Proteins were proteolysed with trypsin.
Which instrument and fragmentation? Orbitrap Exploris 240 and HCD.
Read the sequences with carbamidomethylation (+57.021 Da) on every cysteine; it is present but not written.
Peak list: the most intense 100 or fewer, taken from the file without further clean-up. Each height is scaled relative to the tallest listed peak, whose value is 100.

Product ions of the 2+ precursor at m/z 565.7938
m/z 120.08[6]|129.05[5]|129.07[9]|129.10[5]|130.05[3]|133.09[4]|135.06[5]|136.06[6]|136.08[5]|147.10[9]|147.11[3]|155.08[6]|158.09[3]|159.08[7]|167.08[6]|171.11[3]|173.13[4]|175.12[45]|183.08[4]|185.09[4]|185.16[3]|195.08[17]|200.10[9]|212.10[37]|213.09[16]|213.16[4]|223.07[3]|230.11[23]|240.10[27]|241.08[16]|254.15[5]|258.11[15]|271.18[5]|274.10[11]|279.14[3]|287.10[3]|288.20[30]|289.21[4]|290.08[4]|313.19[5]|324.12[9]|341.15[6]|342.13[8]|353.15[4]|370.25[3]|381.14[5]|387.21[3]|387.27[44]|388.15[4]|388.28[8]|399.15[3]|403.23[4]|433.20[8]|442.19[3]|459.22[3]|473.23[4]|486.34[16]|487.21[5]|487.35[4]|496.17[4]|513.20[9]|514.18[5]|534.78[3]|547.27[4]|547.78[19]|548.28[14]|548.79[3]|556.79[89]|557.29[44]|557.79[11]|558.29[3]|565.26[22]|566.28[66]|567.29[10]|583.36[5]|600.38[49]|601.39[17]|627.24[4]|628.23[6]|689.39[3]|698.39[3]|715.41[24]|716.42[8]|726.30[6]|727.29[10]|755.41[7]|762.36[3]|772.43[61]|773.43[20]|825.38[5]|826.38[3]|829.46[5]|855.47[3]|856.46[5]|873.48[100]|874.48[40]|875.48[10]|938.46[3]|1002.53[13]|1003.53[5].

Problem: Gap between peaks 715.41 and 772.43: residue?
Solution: Observed difference: 57.02. Matching residue: glycine (G). Residue mass: 57.02.

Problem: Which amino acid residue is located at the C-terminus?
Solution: R = arginine.

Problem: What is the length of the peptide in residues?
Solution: 10 residues long.

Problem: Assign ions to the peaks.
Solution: 175.12 y1 +R; 288.20 y2 +I; 387.27 y3 +V; 486.34 y4 +V; 600.38 y5 +N; 715.41 y6 +D; 772.43 y7 +G; 873.48 y8 +T; 1002.53 y9 +E; 258.11 b2 +QE; 158.09 y1-NH3; 271.18 y2-NH3; 370.25 y3-NH3; 583.36 y5-NH3; 698.39 y6-NH3; 755.41 y7-NH3; 855.47 y8-H2O; 240.10 b2-H2O; 241.08 b2-NH3; 341.15 b3-H2O; 342.13 b3-NH3; 399.15 b4-NH3; 513.20 b5-H2O; 514.18 b5-NH3; 627.24 b6-H2O; 726.30 b7-H2O; 727.29 b7-NH3; 825.38 b8-H2O; 938.46 b9-H2O; 230.11 a2; 556.79 precursor-H2O^2+; 159.08 int. TG; 185.16 int. VI-CO; 213.16 int. VI; 274.10 int. TGD; 313.19 int. NVV; 388.15 int. TGDN; 289.21 y2 iso1; 388.28 y3 iso1; 487.35 y4 iso1; 557.29 precursor-H2O^2+ iso1; 557.79 precursor-H2O^2+ iso2; 558.29 precursor-H2O^2+ iso3; 601.39 y5 iso1; 716.42 y6 iso1; 773.43 y7 iso1; 826.38 b8-H2O iso1; 874.48 y8 iso1; 875.48 y8 iso2; 1003.53 y9 iso1

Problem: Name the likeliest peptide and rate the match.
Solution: QETGDNVVIR (secure)

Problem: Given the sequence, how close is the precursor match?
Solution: Referenced to the computed m/z of 565.7937, the error is +0.3 ppm.

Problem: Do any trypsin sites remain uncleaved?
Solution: No, none.

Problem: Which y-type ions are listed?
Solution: y1, y2, y3, y4, y5, y6, y7, y8 and y9.